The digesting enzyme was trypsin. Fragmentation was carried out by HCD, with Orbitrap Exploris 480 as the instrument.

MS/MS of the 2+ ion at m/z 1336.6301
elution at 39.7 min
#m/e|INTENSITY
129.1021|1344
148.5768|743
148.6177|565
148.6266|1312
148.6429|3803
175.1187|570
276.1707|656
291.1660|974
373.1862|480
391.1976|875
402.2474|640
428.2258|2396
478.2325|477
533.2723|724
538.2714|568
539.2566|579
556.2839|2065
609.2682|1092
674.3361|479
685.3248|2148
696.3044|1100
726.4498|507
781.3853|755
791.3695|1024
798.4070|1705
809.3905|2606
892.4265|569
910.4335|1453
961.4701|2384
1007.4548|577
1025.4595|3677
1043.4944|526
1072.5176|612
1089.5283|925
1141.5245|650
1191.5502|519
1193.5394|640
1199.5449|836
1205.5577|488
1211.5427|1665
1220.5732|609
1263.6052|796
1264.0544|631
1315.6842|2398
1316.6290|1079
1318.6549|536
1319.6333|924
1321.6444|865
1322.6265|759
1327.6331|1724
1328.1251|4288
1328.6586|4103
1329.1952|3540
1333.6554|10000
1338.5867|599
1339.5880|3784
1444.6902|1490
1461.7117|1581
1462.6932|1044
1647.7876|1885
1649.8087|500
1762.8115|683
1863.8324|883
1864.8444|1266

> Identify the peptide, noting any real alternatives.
{"FKDSMSITDWQPFQYLEQHGSK": "99%"}

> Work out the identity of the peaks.
y1-H2O: 129.1021
b2: 276.1707
y3: 291.1660
b3-H2O: 373.1862
b3: 391.1976
y4: 428.2258
b4: 478.2325
y5-H2O: 538.2714
y5-NH3: 539.2566
y5: 556.2839
b5: 609.2682
y6: 685.3248
b6: 696.3044
y7-NH3: 781.3853
b7-H2O: 791.3695
y7: 798.4070
b7: 809.3905
b8-H2O: 892.4265
b8: 910.4335
y8: 961.4701
b9-H2O: 1007.4548
b9: 1025.4595
y9-NH3: 1072.5176
y9: 1089.5283
y19++: 1141.5245
b19++: 1191.5502
b10-H2O: 1193.5394
b10: 1211.5427
y11-NH3: 1316.6290
p-H2O++: 1327.6331
p-NH3++: 1328.1251
y11: 1333.6554
b11: 1339.5880
y12-NH3: 1444.6902
y12: 1461.7117
y13: 1647.7876
y14: 1762.8115

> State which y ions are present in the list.
y3, y4, y5, y6, y7, y8, y9, y11, y12, y13, y14 and y19.

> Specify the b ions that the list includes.
b2, b3, b4, b5, b6, b7, b8, b9, b10, b11 and b19.

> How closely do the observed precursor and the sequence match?
That is an error of +3.0 ppm, since the calculated m/z is 1336.6261.